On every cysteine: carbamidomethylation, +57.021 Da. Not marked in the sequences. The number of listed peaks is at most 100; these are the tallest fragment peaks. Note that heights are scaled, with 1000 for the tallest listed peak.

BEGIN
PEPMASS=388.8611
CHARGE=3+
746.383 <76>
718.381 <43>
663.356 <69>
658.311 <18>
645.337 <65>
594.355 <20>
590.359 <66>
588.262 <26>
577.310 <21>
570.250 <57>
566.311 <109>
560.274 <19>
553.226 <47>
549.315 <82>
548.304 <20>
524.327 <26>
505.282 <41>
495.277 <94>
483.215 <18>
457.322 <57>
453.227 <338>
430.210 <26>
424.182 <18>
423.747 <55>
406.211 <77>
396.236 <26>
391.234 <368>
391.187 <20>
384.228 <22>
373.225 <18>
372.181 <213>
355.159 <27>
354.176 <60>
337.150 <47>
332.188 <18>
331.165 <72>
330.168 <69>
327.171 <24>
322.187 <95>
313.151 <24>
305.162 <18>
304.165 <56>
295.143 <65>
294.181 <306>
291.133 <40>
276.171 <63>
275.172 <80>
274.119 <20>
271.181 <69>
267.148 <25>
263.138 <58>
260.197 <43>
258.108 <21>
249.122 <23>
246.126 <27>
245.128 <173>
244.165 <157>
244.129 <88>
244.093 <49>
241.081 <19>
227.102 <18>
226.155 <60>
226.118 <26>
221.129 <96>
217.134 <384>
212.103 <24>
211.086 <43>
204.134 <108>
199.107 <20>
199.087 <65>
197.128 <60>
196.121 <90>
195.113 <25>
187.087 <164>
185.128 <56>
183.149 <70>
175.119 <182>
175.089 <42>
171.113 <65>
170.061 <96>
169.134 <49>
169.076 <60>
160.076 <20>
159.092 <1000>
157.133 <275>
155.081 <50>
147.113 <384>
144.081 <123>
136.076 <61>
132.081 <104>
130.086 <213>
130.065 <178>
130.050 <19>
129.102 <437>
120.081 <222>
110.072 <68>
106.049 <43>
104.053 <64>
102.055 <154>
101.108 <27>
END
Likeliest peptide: KDQESWPFK
Match probability: 0.99
Runners-up: -
Elemental formula: C54H77N13O16
Cleavages seen: 5 of 8
From protein: non-chaperonin molecular chaperone ATPase (hsp70-2, Q7RW06)
Residues: 88-96
Organism: Neurospora crassa
Measured neutral mass: 1163.561 Da
Order taken from the database: K1-D2, Q3-S5
Matched peaks: 101.108: a_1, 102.055: immonium E, 120.081: immonium F, 129.102: y_1-18, 130.086: y_1-17, 147.113: y_1, 159.092: immonium W, 196.121: y_3^2, 226.118: b_2-18, 227.102: b_2-17, 244.129: b_2, 276.171: y_2-18, 294.181: y_2, 354.176: b_3-18, 355.159: b_3-17, 373.225: y_3-18, 391.234: y_3, 483.215: b_4-18, 570.250: b_5-18, 577.310: y_4, 588.262: b_5

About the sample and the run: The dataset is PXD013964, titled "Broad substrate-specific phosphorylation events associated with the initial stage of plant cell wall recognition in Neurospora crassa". The sample was taken from Neurospora crassa. Recorded for this sample: strain: FGSC 2489; genotype: wild type; medium: Vogel's salts, pre-grown on 2% sucrose; treatment: glucomannodextrins; dose: 2 mM; time: 2 minute. Digestion of the proteins employed trypsin. Acquired on Q Exactive.